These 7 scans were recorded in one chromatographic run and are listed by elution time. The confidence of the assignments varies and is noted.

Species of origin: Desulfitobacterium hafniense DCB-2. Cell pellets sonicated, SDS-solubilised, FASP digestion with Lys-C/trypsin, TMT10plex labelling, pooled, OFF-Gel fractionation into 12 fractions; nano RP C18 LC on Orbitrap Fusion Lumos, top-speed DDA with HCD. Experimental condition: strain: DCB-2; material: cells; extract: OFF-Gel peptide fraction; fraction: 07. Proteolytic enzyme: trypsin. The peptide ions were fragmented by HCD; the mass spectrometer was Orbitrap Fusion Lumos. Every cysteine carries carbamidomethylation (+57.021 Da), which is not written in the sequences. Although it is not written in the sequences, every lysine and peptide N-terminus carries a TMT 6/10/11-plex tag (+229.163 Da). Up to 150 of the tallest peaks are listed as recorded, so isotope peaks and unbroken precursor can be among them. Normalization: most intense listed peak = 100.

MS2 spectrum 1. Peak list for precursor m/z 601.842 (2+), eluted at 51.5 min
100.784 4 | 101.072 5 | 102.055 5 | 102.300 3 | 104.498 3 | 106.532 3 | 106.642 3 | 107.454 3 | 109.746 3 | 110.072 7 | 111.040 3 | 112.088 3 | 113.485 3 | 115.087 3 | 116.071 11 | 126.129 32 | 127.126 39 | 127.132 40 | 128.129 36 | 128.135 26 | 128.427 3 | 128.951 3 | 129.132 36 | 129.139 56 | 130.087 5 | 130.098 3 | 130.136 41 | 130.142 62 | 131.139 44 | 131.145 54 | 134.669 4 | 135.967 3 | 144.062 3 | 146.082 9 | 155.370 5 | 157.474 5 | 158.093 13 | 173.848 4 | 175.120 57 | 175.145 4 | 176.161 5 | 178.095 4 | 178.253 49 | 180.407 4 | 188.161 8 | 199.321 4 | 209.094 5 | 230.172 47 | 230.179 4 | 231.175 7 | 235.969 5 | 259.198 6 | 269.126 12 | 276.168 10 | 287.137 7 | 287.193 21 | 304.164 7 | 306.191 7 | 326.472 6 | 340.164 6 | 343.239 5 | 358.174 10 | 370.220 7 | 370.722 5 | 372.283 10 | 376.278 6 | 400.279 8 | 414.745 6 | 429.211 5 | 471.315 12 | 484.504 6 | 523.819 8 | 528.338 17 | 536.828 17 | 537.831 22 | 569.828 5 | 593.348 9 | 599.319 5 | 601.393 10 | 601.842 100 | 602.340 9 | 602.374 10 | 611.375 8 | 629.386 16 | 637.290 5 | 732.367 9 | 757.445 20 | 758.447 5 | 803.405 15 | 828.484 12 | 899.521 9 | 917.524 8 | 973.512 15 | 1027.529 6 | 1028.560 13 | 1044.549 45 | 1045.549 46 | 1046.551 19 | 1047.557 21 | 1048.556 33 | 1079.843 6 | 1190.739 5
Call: GIAGTQAAQ(+0.98)R - almost certain, 99%
Monoisotopic mass: 1201.6618 Da; Measured neutral mass: 1201.669 Da
What each peak is: immonium Q = 101.072, immonium R-NH3 = 112.088, reporter ion = 126.129, reporter ion = 127.126, reporter ion = 127.132, reporter ion = 128.129, reporter ion = 128.135, reporter ion = 129.132, reporter ion = 129.139, reporter ion = 130.136, reporter ion = 130.142, reporter ion = 131.139, reporter ion = 131.145, y_1-NH3 = 158.093, y_1 = 175.120, whole tag = 230.172, whole tag isotope = 231.175, a_1 = 259.198, y_2-NH3 = 287.137, b_1 = 287.193, y_2 = 304.164, y_3-NH3 = 358.174, a_2 = 372.283, b_2 = 400.279, y_4-NH3 = 429.211, b_3 = 471.315, b_4 = 528.338, a_5 = 601.393, p²⁺ = 601.842, p²⁺ isotope = 602.340, b_5-H2O = 611.375, b_5 = 629.386, y_7 = 732.367, b_6 = 757.445, b_6 isotope = 758.447, y_8 = 803.405, b_7 = 828.484, b_8 = 899.521, b_9 = 1028.560

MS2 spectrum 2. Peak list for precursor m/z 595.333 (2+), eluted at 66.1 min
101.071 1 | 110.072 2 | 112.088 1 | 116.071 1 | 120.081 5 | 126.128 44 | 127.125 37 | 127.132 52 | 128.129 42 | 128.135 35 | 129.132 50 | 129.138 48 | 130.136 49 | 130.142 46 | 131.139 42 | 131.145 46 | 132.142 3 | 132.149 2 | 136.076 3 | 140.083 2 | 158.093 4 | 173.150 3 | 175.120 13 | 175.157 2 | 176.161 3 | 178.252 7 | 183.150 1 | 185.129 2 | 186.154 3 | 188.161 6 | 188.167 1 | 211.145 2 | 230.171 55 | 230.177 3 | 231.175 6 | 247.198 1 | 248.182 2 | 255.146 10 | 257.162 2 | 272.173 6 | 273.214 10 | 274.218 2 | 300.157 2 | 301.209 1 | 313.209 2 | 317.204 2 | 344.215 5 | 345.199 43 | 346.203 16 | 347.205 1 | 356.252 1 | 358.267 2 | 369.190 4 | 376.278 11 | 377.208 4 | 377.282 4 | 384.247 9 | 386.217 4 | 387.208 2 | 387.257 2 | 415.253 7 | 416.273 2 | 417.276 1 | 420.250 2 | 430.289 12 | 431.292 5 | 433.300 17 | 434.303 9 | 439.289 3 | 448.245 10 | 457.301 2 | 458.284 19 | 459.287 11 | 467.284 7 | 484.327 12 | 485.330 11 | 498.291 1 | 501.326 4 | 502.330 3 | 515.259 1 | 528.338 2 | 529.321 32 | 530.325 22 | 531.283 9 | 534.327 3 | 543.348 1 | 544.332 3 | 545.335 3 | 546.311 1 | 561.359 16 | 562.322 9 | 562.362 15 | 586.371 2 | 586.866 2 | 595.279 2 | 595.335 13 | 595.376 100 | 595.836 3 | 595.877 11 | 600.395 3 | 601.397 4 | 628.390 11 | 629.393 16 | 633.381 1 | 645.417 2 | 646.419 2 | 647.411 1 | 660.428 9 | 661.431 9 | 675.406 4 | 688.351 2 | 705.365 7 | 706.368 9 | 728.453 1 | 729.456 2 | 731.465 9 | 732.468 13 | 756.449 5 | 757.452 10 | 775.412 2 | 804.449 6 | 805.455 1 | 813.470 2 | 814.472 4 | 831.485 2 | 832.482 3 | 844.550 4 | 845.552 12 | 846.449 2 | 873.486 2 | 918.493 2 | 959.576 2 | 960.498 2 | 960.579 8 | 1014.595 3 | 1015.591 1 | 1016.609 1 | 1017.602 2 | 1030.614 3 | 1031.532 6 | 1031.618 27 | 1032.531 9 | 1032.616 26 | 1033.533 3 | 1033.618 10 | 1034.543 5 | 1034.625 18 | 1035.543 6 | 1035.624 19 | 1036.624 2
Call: NAFIENPR - highly likely, 90%
Monoisotopic mass: 1188.6454 Da; Measured neutral mass: 1188.651 Da
What each peak is: immonium R-NH3 = 112.088, immonium F = 120.081, reporter ion = 126.128, reporter ion = 127.125, reporter ion = 127.132, reporter ion = 128.129, reporter ion = 128.135, reporter ion = 129.132, reporter ion = 129.138, reporter ion = 130.136, reporter ion = 130.142, reporter ion = 131.139, reporter ion = 131.145, reporter ion isotope = 132.142, reporter ion isotope = 132.149, y_1-NH3 = 158.093, y_1 = 175.120, whole tag = 230.171, whole tag isotope = 231.175, y_2-NH3 = 255.146, y_2 = 272.173, b_1 = 344.215, y_3-NH3 = 369.190, y_3 = 386.217, a_2 = 387.257, b_2 = 415.253, y_4 = 515.259, a_3 = 534.327, b_3 = 562.322, p²⁺ = 595.335, p²⁺ isotope = 595.836, a_4 = 647.411, b_4 = 675.406, y_6 = 775.412, b_5 = 804.449, b_5 isotope = 805.455, y_7 = 846.449, b_6 = 918.493

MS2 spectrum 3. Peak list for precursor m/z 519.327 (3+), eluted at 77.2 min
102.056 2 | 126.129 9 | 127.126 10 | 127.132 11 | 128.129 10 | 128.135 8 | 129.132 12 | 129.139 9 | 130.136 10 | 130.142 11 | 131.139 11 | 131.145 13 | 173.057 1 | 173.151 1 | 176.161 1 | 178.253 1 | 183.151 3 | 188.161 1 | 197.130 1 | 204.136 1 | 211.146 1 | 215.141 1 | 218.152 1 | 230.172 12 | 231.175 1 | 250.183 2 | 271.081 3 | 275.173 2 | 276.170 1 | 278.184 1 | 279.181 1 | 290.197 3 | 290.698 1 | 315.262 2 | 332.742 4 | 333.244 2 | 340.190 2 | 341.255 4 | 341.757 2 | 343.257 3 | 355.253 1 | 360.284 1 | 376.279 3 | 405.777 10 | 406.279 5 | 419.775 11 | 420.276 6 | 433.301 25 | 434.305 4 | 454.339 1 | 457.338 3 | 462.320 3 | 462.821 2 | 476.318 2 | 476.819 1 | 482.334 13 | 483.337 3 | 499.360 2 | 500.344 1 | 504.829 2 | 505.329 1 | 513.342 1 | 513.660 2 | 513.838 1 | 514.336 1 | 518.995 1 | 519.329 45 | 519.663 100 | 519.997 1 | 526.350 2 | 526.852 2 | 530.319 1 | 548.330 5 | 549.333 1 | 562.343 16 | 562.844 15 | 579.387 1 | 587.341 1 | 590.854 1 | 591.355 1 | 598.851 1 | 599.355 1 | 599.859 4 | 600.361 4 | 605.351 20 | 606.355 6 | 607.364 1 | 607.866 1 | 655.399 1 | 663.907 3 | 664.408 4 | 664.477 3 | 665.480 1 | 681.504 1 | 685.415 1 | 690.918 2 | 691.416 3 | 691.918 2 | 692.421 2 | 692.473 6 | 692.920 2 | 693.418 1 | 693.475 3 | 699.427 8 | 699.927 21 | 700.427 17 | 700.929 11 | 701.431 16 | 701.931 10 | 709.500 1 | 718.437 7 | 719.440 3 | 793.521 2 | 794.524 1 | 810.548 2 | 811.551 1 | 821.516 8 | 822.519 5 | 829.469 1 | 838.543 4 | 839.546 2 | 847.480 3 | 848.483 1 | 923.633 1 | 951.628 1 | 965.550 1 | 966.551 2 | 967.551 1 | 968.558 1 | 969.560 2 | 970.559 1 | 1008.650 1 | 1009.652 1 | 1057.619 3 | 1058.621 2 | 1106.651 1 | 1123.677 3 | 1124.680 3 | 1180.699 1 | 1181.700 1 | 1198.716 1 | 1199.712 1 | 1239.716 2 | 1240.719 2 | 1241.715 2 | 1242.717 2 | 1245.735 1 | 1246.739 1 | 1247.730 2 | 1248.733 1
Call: IRPIEIGDGK - almost certain, 99%
Monoisotopic mass: 1554.9499 Da; Measured neutral mass: 1554.959 Da
What each peak is: immonium E = 102.056, reporter ion = 126.129, reporter ion = 127.126, reporter ion = 127.132, reporter ion = 128.129, reporter ion = 128.135, reporter ion = 129.132, reporter ion = 129.139, reporter ion = 130.136, reporter ion = 130.142, reporter ion = 131.139, reporter ion = 131.145, internal-GD = 173.057, internal-PI-CO = 183.151, internal-PI = 211.146, whole tag = 230.172, whole tag isotope = 231.175, b_2²⁺ = 250.183, b_3-NH3²⁺ = 290.197, b_3-NH3²⁺ isotope = 290.698, a_1 = 315.262, internal-PIE = 340.190, b_1 = 343.257, b_4²⁺ = 355.253, y_1 = 376.279, b_5²⁺ = 419.775, b_5²⁺ isotope = 420.276, y_2 = 433.301, y_2 isotope = 434.305, b_6²⁺ = 476.318, b_6²⁺ isotope = 476.819, b_2-NH3 = 482.334, b_2-NH3 isotope = 483.337, b_2 = 499.360, b_7²⁺ = 504.829, b_7²⁺ isotope = 505.329, p³⁺ = 519.329, y_3-H2O = 530.319, y_3 = 548.330, y_3 isotope = 549.333, b_8²⁺ = 562.343, b_8²⁺ isotope = 562.844, b_3-NH3 = 579.387, y_4-H2O = 587.341, b_9²⁺ = 590.854, b_9²⁺ isotope = 591.355, y_9-NH3²⁺ = 598.851, y_9-NH3²⁺ isotope = 599.355, y_4 = 605.351, y_4 isotope = 606.355, y_4 2nd isotope = 607.364, a_4 = 681.504, b_4-NH3 = 692.473, b_4-NH3 isotope = 693.475, b_4 = 709.500, y_5 = 718.437, y_5 isotope = 719.440, a_5 = 810.548, a_5 isotope = 811.551, b_5-NH3 = 821.516, b_5-NH3 isotope = 822.519, y_6-H2O = 829.469, b_5 = 838.543, b_5 isotope = 839.546, y_6 = 847.480, y_6 isotope = 848.483, a_6 = 923.633, b_6 = 951.628, b_7 = 1008.650, b_7 isotope = 1009.652, y_8 = 1057.619, y_8 isotope = 1058.621, b_8-NH3 = 1106.651, b_8 = 1123.677, b_8 isotope = 1124.680, b_9 = 1180.699, b_9 isotope = 1181.700

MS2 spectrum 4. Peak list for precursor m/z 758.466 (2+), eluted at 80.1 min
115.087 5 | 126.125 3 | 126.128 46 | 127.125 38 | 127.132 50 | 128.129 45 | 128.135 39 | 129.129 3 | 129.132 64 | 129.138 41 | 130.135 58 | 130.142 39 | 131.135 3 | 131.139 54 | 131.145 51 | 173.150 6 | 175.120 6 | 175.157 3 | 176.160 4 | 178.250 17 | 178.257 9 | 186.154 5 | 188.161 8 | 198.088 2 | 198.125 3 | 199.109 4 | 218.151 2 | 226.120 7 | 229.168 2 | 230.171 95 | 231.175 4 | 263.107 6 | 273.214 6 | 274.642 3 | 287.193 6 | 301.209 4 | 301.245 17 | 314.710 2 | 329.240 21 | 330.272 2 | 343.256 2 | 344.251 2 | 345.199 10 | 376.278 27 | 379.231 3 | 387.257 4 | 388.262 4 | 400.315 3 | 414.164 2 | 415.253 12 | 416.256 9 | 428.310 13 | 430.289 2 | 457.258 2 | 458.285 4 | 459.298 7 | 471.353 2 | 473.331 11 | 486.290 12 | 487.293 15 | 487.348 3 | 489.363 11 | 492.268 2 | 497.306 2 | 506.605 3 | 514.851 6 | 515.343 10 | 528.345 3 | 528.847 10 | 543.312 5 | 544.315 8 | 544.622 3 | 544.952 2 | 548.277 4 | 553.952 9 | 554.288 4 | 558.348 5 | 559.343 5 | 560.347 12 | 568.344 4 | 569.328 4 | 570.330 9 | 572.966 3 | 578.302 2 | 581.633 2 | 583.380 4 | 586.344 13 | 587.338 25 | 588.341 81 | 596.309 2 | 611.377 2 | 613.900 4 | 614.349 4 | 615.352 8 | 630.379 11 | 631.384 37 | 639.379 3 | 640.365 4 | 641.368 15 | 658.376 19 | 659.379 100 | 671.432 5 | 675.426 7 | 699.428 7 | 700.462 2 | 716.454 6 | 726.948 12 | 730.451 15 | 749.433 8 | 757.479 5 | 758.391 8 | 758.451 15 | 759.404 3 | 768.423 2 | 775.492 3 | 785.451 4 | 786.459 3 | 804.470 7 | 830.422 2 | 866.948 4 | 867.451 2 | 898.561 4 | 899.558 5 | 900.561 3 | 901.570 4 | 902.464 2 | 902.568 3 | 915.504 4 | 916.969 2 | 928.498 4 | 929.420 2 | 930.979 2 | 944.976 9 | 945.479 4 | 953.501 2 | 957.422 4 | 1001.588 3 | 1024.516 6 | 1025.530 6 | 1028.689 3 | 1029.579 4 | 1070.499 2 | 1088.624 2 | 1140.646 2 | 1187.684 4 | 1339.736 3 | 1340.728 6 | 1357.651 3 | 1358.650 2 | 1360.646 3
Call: none found
Measured neutral mass: 1514.917 Da

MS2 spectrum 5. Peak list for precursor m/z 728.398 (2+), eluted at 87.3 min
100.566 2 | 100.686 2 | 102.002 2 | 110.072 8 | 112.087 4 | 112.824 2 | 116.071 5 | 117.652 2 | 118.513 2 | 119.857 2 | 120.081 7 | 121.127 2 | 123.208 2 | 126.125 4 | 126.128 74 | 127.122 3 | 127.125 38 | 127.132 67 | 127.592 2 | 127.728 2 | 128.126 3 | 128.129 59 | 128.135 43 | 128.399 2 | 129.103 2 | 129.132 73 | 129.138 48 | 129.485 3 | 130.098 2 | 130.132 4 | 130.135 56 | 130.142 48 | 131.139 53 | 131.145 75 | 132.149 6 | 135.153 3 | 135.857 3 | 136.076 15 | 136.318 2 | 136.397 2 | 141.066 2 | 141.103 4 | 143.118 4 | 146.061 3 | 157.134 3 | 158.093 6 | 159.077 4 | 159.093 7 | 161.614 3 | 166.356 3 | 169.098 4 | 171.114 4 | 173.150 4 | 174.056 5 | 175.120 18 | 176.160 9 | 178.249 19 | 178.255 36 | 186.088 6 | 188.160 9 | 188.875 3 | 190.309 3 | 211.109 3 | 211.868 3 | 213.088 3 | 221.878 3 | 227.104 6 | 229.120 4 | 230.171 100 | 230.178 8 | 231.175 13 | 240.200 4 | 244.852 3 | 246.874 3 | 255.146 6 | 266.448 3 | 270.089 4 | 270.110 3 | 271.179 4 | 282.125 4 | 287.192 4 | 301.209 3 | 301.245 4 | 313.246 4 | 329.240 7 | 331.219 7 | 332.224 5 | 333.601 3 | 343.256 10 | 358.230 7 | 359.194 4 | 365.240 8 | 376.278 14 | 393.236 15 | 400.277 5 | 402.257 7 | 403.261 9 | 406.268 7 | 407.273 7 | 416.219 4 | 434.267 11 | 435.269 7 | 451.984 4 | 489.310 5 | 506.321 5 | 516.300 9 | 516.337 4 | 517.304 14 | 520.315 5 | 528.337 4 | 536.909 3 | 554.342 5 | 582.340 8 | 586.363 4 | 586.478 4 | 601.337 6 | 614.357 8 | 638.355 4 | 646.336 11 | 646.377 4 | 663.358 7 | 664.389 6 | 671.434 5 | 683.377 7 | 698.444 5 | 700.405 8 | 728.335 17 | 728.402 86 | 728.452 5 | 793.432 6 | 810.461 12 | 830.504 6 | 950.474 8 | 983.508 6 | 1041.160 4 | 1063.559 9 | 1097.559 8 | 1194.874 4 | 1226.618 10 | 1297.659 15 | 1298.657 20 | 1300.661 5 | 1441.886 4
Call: YLGTEW(+3.99)NAIR - highly likely, 90%
Monoisotopic mass: 1454.7721 Da; Measured neutral mass: 1454.781 Da
What each peak is: immonium R-NH3 = 112.087, reporter ion = 126.125, reporter ion = 126.128, reporter ion = 127.122, reporter ion = 127.125, reporter ion = 127.132, reporter ion = 128.126, reporter ion = 128.129, reporter ion = 128.135, reporter ion = 129.132, reporter ion = 129.138, reporter ion = 130.132, reporter ion = 130.135, reporter ion = 130.142, reporter ion = 131.139, reporter ion = 131.145, reporter ion isotope = 132.149, immonium Y = 136.076, y_1-NH3 = 158.093, immonium W = 159.093, y_1 = 175.120, whole tag = 230.171, whole tag isotope = 231.175, y_2-NH3 = 271.179, a_1 = 365.240, b_1 = 393.236, b_2 = 506.321, y_5-NH3 = 646.336, b_4-H2O = 646.377, y_5 = 663.358, b_4 = 664.389, p²⁺ = 728.402, b_5 = 793.432, y_8 = 950.474, b_6 = 983.508, y_9 = 1063.559, b_7 = 1097.559

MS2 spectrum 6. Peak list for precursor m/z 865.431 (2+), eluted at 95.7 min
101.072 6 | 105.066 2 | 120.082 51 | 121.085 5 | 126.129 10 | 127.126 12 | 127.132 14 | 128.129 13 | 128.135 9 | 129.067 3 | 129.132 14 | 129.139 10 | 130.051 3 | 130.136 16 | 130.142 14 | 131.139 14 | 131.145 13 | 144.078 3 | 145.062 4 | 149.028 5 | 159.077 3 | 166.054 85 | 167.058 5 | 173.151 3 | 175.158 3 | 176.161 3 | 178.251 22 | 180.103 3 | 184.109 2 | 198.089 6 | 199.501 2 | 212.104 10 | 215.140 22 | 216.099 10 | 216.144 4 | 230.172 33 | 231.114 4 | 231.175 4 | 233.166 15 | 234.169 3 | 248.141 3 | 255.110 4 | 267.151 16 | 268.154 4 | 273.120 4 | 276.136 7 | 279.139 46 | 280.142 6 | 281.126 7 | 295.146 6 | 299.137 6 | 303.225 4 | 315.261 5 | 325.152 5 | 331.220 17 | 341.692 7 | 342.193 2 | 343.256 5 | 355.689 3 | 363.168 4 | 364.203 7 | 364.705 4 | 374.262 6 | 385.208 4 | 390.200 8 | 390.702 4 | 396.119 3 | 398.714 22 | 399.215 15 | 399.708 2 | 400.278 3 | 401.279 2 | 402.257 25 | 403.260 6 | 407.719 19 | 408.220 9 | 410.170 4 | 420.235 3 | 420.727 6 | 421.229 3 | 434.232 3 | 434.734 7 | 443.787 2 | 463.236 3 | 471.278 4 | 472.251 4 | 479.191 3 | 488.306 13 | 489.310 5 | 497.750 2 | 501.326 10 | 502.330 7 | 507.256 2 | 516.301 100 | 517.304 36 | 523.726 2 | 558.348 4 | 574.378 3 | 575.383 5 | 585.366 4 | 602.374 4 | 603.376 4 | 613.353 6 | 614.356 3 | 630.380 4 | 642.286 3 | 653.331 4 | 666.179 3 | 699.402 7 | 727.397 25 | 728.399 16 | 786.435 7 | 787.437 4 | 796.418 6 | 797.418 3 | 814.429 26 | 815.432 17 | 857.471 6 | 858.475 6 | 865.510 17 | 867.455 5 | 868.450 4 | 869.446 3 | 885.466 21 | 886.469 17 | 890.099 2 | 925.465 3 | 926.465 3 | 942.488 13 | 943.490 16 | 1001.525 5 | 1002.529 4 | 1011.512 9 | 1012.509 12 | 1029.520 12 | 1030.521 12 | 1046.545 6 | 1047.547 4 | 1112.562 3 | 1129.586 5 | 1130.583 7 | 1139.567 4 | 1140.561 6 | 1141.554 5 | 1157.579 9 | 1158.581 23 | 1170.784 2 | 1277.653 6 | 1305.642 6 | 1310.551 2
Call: TANPNSAGSQFFLM(+15.99) - almost certain, 99%
Monoisotopic mass: 1728.8344 Da; Measured neutral mass: 1728.847 Da
What each peak is: immonium Q = 101.072, immonium F = 120.082, immonium F isotope = 121.085, reporter ion = 126.129, reporter ion = 127.126, reporter ion = 127.132, reporter ion = 128.129, reporter ion = 128.135, internal-AG = 129.067, reporter ion = 129.132, reporter ion = 129.139, reporter ion = 130.136, reporter ion = 130.142, reporter ion = 131.139, reporter ion = 131.145, internal-GS = 145.062, internal-SA = 159.077, y_1 = 166.054, y_1 isotope = 167.058, internal-NP-CO = 184.109, internal-SQ-H2O = 198.089, internal-NP = 212.104, y_2-CH4SO = 215.140, internal-SQ = 216.099, y_2-CH4SO isotope = 216.144, whole tag = 230.172, whole tag isotope = 231.175, internal-QF-CO = 248.141, internal-NSA-H2O = 255.110, internal-FF-CO = 267.151, internal-FF-CO isotope = 268.154, internal-NSA = 273.120, internal-QF = 276.136, y_2 = 279.139, y_2 isotope = 280.142, internal-PNS-H2O = 281.126, internal-FF = 295.146, internal-PNS = 299.137, a_1 = 303.225, b_1 = 331.220, internal-SQF = 363.168, a_2 = 374.262, b_2 = 402.257, b_2 isotope = 403.260, a_3 = 488.306, a_3 isotope = 489.310, b_3 = 516.301, b_3 isotope = 517.304, b_4 = 613.353, b_4 isotope = 614.356, a_5 = 699.402, b_5 = 727.397, b_5 isotope = 728.399, a_6 = 786.435, a_6 isotope = 787.437, b_6-H2O = 796.418, b_6-H2O isotope = 797.418, b_6 = 814.429, b_6 isotope = 815.432, a_7 = 857.471, a_7 isotope = 858.475, b_7-H2O = 867.455, b_7 = 885.466, b_7 isotope = 886.469, b_8-NH3 = 925.465, b_8-NH3 isotope = 926.465, b_8 = 942.488, a_9 = 1001.525, a_9 isotope = 1002.529, b_9-H2O = 1011.512, b_9 = 1029.520, b_9 isotope = 1030.521, a_10 = 1129.586, a_10 isotope = 1130.583, b_10-H2O = 1139.567, b_10-NH3 = 1140.561, b_10 = 1157.579

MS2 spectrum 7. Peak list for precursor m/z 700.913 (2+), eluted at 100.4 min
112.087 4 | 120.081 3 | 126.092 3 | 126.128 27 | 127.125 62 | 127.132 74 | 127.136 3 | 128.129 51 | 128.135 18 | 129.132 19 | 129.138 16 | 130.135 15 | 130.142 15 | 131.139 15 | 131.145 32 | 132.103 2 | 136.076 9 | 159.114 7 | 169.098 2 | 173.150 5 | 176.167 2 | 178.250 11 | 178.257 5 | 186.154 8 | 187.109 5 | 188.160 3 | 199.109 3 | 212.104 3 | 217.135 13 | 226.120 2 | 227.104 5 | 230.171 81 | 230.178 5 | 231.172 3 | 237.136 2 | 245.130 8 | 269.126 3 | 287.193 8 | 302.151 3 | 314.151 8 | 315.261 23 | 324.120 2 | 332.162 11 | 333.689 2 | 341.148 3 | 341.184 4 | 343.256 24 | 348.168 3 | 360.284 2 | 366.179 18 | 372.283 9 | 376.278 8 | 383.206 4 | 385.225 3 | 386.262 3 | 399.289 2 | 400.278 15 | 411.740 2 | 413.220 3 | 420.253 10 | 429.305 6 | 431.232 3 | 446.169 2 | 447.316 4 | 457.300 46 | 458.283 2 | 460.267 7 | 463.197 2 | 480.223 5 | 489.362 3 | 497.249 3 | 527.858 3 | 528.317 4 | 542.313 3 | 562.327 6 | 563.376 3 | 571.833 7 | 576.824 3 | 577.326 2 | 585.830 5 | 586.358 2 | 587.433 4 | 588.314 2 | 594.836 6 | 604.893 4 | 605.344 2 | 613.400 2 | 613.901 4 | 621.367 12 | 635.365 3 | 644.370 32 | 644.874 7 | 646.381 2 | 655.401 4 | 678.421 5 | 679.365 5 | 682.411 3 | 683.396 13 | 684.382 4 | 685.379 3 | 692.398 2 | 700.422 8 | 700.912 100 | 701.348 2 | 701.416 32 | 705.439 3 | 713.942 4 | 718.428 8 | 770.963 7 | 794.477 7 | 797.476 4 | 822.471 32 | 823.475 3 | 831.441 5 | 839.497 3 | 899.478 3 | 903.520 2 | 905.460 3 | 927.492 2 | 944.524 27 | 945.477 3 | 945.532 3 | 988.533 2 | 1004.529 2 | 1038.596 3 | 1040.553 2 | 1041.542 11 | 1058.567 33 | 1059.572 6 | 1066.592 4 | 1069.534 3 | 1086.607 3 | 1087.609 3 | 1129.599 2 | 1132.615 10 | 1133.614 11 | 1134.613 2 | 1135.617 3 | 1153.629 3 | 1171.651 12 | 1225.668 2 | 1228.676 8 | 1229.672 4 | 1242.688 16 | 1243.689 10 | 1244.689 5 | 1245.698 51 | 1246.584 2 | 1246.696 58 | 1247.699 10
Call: INPERPFSVL - almost certain, 99%
Monoisotopic mass: 1399.8026 Da; Measured neutral mass: 1399.811 Da
What each peak is: immonium R-NH3 = 112.087, immonium F = 120.081, reporter ion = 126.128, reporter ion = 127.125, reporter ion = 127.132, reporter ion = 127.136, reporter ion = 128.129, reporter ion = 128.135, reporter ion = 129.132, reporter ion = 129.138, reporter ion = 130.135, reporter ion = 130.142, reporter ion = 131.139, reporter ion = 131.145, y_1 = 132.103, whole tag = 230.171, whole tag isotope = 231.172, internal-PFS-H2O = 314.151, a_1 = 315.261, internal-PFS = 332.162, internal-NPE = 341.148, b_1 = 343.256, internal-PER = 383.206, b_5-NH3²⁺ = 411.740, b_5²⁺ = 420.253, a_2 = 429.305, internal-PFSV = 431.232, b_2 = 457.300, b_6-NH3²⁺ = 460.267, internal-NPER = 497.249, b_7²⁺ = 542.313, y_5 = 562.327, b_8-H2O²⁺ = 576.824, b_8-H2O²⁺ isotope = 577.326, b_8²⁺ = 585.830, b_9²⁺ = 635.365, a_4 = 655.401, b_4 = 683.396, p-NH3²⁺ = 692.398, p²⁺ = 700.912, p²⁺ isotope = 701.416, y_6 = 718.428, b_5-NH3 = 822.471, b_5-NH3 isotope = 823.475, b_5 = 839.497, y_8-NH3 = 927.492, y_8 = 944.524, y_8 isotope = 945.532, y_9-H2O = 1040.553, y_9-NH3 = 1041.542, y_9 = 1058.567, y_9 isotope = 1059.572, b_7-NH3 = 1066.592, b_8-NH3 = 1153.629